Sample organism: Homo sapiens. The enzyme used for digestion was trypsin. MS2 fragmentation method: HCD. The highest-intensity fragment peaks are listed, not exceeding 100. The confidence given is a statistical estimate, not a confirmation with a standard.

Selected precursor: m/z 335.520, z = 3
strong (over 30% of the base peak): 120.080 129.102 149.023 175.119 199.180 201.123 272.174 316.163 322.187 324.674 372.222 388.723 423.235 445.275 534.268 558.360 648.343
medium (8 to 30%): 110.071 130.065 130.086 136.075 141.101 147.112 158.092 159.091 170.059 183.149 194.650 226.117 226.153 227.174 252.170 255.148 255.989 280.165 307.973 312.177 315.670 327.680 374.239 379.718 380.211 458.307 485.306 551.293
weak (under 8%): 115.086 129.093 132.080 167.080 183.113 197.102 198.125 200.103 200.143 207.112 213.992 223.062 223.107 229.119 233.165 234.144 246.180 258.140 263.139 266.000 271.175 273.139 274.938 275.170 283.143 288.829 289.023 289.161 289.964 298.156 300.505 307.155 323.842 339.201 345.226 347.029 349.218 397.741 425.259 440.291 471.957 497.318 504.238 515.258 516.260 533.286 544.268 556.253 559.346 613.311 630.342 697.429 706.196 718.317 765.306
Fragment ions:
F immonium 120.080
y1-NH3 158.092
y1 175.119
int(PQ-CO) 198.125
a2 201.123
int(PQ) 226.117
int(KP) 226.153
b2 229.119
y5-H2O²⁺ 315.670
y5-NH3²⁺ 316.163
y2 322.187
y5²⁺ 324.674
b3-H2O 339.201
y6-H2O²⁺ 379.718
y6-NH3²⁺ 380.211
y6²⁺ 388.723
y3 423.235
y4-H2O 533.286
y4-NH3 534.268
y4 551.293
y5-H2O 630.342
y5 648.343
Top candidate: DLKPQTFR, confident
Molecular formula: C45H73N13O13 | Calculated mass: 1003.5451 Da | Cleavages seen: 6 of 7 | From protein: Integrator complex subunit 6 (INTS6, Q9UL03) | Organism: Homo sapiens